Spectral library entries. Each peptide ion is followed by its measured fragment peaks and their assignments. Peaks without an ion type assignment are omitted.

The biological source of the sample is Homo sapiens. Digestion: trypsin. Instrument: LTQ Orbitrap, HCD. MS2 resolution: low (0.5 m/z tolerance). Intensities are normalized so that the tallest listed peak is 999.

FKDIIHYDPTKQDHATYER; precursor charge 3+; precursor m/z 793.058
276.2 (268) <b2>
373.1 (203) <b3-H2O>
388.7 (214) <y6^2>
391.2 (619) <b3>
504.3 (244) <b4>
568.3 (535) <y4>
574.1 (310) <y9^2>
587.9 (195) <y14^3>
622.3 (210) <y5-NH3>
624.7 (342) <y10^2>
639.3 (607) <y5>
640.3 (220) <y5 M+1>
664.8 (195) <y11-NH3^2 or y11-H2O^2>
673.3 (999) <y11^2>
726.4 (207) <a6>
730.8 (306) <y12^2>
754.3 (287) <b6>
776.4 (798) <y6>
777.4 (346) <y6 M+1>
812.4 (373) <y13^2>
871.9 (233) <y14-H2O^2>
880.9 (784) <y14^2>
891.4 (562) <y7>
937.4 (241) <y15^2>
1002.5 (222) <y8-NH3>
1019.5 (492) <y8>
1020.5 (199) <y8 M+1>
1032.5 (428) <b8>
1051.6 (239) <y17^2>
1345.6 (872) <y11>
1346.6 (459) <y11 M+1>
1460.7 (263) <y12>
1461.7 (197) <y12 M+1>
Confidence: 99%